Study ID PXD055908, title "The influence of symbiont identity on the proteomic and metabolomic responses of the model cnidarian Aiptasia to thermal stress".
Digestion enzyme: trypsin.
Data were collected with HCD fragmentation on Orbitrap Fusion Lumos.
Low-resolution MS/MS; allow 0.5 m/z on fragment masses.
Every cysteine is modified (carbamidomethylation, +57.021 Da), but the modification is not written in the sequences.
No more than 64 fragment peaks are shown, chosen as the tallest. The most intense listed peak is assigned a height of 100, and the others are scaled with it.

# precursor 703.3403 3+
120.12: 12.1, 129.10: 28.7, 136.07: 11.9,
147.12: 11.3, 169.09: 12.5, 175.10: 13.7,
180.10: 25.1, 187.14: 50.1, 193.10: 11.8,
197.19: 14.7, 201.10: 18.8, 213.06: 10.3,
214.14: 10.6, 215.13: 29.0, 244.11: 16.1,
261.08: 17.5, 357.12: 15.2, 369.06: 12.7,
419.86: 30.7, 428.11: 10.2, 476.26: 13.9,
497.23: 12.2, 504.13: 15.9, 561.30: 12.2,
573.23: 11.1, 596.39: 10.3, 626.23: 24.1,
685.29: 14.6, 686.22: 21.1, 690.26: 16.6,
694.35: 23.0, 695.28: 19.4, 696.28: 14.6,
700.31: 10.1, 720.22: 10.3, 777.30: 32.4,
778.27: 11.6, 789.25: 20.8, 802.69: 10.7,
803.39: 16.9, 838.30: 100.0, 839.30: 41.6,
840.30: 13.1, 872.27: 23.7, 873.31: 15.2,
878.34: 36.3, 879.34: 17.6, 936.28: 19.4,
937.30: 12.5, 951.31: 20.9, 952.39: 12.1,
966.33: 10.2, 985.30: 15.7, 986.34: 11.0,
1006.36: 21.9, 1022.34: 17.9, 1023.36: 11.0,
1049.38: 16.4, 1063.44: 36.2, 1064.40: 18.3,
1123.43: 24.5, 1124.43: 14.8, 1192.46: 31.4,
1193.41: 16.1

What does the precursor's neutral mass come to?
2106.999 Da. Working: subtract the proton mass 1.00728 from the m/z, then multiply by 3.

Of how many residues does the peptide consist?
19 amino acid residues.

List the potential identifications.
LM[Oxidation]NEPVDGITALPDEHNAR
Confidence in the match: secure

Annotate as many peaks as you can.
* 175.10 = y1 +R
* 497.23 = y4 +HNA
* 626.23 = y5 +E
* 838.30 = y7 +PD
* 419.86 = y7²⁺
* 951.31 = y8 +L
* 1022.34 = y9 +A
* 1123.43 = y10 +T
* 802.69 = y15²⁺
* 261.08 = b2 +LM[Oxidation]
* 504.13 = b4 +NE
* 700.31 = b6 +PV
* 872.27 = b8 +DG
* 985.30 = b9 +I
* 839.30 = y7 iso1
* 873.31 = b8 iso1
* 952.39 = y8 iso1
* 986.34 = b9 iso1
* 1023.36 = y9 iso1
* 1124.43 = y10 iso1